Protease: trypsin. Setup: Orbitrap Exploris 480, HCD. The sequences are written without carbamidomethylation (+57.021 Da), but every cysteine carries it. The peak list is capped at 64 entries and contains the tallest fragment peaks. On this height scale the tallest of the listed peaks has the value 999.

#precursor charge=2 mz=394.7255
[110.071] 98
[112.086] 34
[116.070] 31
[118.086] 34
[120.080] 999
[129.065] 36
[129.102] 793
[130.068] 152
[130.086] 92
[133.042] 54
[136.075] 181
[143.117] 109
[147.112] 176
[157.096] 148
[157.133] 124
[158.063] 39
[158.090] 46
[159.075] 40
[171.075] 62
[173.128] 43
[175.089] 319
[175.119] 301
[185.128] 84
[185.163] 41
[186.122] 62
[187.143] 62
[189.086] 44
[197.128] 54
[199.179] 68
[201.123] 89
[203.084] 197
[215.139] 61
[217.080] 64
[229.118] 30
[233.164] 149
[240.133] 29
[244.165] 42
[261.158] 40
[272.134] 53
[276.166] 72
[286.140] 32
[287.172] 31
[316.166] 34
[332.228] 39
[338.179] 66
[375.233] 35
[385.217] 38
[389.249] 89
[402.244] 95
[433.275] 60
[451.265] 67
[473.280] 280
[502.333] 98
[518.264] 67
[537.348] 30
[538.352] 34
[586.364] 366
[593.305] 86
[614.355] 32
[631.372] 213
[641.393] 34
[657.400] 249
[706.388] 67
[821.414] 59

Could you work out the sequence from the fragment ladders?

The precursor, m/z 394.7255 with charge state 2+, has neutral mass 787.436 Da.

With water plus a proton (19.018) as the starting point, the y ladder from the C-terminus reads:
y1 175.119: +156.101 = R
y3 402.244: +227.125 = possibly A + R, or L/I + N, or Q + V (order not shown)
y4 473.280: +71.036 = A
y5 586.364: +113.084 = L/I
y6 657.400: +71.036 = A
Mass difference, last y ion to MH+: 131.04 = M

b series, reading in from the N-terminus, initial value a proton (1.007):
b2 203.084: +202.077 = possibly A + M, or D + S, or T + T (order not shown)
b3 316.166: +113.082 = L/I

From these steps alone: MALA(227.125 Da)R. Leu and Ile weigh the same, so both are written L.

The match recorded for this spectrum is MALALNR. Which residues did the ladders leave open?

227.125 = LN (calculated 227.127)
Total: 787.437 Da calculated, 787.436 Da from the precursor.

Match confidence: near certain, 98%
Assigned peaks: {"112.086": "Imm-R-NH3", "158.090": "y1-NH3", "175.089": "a2", "175.119": "y1", "203.084": "b2", "272.134": "y2-NH3", "316.166": "b3", "385.217": "y3-NH3", "402.244": "y3", "473.280": "y4", "586.364": "y5", "657.400": "y6"}